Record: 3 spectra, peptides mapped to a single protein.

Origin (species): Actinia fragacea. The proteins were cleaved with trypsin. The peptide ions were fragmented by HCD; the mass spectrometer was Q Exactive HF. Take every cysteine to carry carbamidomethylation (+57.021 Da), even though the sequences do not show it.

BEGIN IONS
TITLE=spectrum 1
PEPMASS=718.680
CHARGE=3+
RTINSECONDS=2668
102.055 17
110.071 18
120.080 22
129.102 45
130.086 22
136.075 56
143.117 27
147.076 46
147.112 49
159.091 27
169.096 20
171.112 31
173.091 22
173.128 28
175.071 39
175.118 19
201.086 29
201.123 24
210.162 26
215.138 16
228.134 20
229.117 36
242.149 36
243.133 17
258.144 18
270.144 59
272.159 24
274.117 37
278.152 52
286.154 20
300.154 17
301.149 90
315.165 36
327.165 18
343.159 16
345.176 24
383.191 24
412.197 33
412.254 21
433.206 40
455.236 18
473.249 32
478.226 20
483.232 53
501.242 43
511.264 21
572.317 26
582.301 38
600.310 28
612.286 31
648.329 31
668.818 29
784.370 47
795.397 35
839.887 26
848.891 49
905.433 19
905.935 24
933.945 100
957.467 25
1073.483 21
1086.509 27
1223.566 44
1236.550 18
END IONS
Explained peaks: y(1)+ +K = 147.112, y(2)+ +M = 278.152, y(8)+ = 957.467, y(9)+ +E = 1086.509, y(10)+ +H = 1223.566, y(10)++ = 612.286, y(14)++ = 784.370, y(15)++ +E = 848.891, y(16)++ +L = 905.433, y(17)++ +G = 933.945, b(2)+ +SS = 175.071, b(4)+ +LG = 345.176, y(1)-H2O+ = 129.102, y(1)-NH3+ = 130.086, y(15)-H2O++ = 839.887, b(3)-H2O+ = 270.144, b(4)-H2O+ = 327.165, a(2)+ = 147.076, SLG internal = 258.144, GLE internal = 300.154, NSI internal = 315.165, YNSI internal = 478.226, imm. E = 102.055, imm. H = 110.071, imm. Y = 136.075, y(16)++ isotope = 905.935
Peptide call: SSLGLESSGIHETTYNSIMK
Estimated probability: 99%

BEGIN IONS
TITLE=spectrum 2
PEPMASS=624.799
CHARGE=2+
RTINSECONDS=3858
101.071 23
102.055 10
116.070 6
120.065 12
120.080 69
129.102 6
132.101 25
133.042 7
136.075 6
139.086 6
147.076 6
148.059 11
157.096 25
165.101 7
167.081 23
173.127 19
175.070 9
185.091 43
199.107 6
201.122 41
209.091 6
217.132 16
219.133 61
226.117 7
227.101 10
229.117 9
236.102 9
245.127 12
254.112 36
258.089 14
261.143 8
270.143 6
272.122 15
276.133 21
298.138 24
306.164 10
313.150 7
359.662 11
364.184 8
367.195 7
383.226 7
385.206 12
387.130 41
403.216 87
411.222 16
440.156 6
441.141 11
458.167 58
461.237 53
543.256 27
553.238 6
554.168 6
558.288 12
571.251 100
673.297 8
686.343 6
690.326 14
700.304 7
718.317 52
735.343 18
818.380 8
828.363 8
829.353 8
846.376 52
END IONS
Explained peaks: y(1)+ +L = 132.101, y(2)+ +S = 219.133, y(3)+ +S = 306.164, y(4)+ +P = 403.216, b(2)+ +CP = 258.089, b(3)+ +E = 387.130, b(4)+ +A = 458.167, b(5)+ +L = 571.251, b(6)+ +F = 718.317, b(7)+ +Q = 846.376, y(2)-H2O+ = 201.122, y(4)-H2O+ = 385.206, b(4)-H2O+ = 440.156, b(5)-H2O+ = 553.238, b(6)-H2O+ = 700.304, b(7)-H2O+ = 828.363, b(7)-NH3+ = 829.353, a(1)+ = 133.042, a(5)+ = 543.256, a(6)+ = 690.326, a(7)+ = 818.380, SS-CO internal = 147.076, PS-CO internal = 157.096, PS-H2O internal = 167.081, SS internal = 175.070, PS internal = 185.091, PE-CO internal = 199.107, PE-H2O internal = 209.091, QP internal = 226.117, PE internal = 227.101, PSS-H2O internal = 254.112, PSS internal = 272.122, FQ internal = 276.133, PEA internal = 298.138, QPS internal = 313.150, PEAL internal = 411.222, EALF internal = 461.237, PEALF internal = 558.288, PEALFQ internal = 686.343, imm. Q = 101.071, imm. E = 102.055, imm. F = 120.080
Peptide call: CPEALFQPSSL
Estimated probability: 99%

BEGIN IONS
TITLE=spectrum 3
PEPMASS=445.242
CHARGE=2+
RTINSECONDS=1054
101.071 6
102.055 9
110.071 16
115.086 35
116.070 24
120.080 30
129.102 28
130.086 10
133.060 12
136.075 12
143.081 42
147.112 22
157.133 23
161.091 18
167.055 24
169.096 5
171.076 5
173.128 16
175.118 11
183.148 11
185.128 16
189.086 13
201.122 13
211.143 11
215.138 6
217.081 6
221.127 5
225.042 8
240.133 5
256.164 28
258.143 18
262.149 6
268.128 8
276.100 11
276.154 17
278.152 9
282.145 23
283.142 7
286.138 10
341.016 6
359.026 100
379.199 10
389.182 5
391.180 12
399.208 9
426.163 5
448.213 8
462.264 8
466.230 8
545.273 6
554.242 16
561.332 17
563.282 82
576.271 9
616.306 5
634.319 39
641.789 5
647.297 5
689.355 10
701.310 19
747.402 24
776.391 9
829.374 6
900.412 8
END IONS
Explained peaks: y(1)+ +K = 147.112, y(2)+ +M = 278.152, y(3)+ +T = 379.199, y(4)+ +S = 466.230, y(5)+ +P = 563.282, y(5)++ = 282.145, y(6)+ +A = 634.319, y(7)+ +L = 747.402, b(2)+ +AA = 143.081, b(3)+ +L = 256.164, y(1)-H2O+ = 129.102, y(1)-NH3+ = 130.086, y(5)-H2O+ = 545.273, y(6)-H2O+ = 616.306, a(2)+ = 115.086, PST-H2O internal = 268.128, PST internal = 286.138
Peptide call: AALAPSTMK
Estimated probability: 99%

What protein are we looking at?
Actin, cytoplasmic 1-like (LOC116295044, A0A6P8I139, Actinia tenebrosa).

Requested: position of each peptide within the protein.
CPEALFQPSSL (258-268), SSLGLESSGIHETTYNSIMK (266-285), AALAPSTMK (319-327).

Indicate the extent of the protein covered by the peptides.
Sequence coverage: 37/376 residues, 10%.